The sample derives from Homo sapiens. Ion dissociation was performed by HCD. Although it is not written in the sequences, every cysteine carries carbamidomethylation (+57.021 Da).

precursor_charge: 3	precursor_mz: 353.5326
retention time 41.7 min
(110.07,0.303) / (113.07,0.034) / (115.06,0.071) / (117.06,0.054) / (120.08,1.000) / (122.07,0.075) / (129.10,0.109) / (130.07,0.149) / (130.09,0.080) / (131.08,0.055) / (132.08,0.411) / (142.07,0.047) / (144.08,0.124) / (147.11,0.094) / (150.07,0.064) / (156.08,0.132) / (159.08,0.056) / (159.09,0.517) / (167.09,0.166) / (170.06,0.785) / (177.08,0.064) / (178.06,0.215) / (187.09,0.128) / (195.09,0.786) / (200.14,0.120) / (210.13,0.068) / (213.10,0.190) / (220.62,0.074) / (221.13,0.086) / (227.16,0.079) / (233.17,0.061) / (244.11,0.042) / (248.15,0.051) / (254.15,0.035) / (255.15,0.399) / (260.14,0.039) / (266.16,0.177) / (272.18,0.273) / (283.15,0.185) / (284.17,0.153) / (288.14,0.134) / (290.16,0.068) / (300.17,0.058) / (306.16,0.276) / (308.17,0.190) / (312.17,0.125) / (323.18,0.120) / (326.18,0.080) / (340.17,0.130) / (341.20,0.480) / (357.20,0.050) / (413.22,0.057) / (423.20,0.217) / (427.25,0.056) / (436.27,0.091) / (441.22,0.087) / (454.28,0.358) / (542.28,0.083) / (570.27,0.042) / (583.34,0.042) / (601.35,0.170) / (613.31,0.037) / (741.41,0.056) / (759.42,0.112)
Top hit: WIGTFLGHK - 0.99
Formula: C52H75N13O11
Precursor mass error: +4.8 ppm
Cleavages seen: 7 of 8
Protein match: Serine-threonine kinase receptor-associated protein (STRAP, Q9Y3F4)
Protein positions: 51-59
Stretches of unproven order: W1-I2
Marked peaks: 120.08 is imm. F, 159.09 is imm. W, 341.20 is y3, 454.28 is y4, 110.07 is imm. H, 272.18 is a2, 308.17 is internal LGH, 266.16 is y2-H2O, 601.35 is y5, 284.17 is y2, 323.18 is y3-H2O, 759.42 is y7, 129.10 is y1-H2O, 147.11 is y1, 436.27 is y4-H2O, 130.09 is y1-NH3, 300.17 is b2, 741.41 is y7-H2O, 357.20 is b3